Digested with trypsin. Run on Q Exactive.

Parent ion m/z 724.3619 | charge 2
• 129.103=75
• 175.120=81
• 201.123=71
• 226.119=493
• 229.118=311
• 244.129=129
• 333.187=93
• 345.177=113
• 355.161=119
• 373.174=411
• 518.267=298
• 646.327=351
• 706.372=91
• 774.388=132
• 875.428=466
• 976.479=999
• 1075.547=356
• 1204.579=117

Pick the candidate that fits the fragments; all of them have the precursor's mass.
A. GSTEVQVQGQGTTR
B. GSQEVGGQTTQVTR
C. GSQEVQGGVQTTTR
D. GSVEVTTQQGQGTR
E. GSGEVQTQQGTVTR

D = GSVEVTTQQGQGTR.

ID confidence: very strong
Identified fragments:
- 976.479: y9
- 226.119: b3-H2O
- 875.428: y8
- 373.174: b4
- 1075.547: y10
- 646.327: y6
- 229.118: internal-VE
- 518.267: y5
- 774.388: y7
- 244.129: b3
- 355.161: b4-H2O
- 1204.579: y11
- 345.177: a4
- 333.187: y3
- 175.120: y1
- 201.123: internal-VT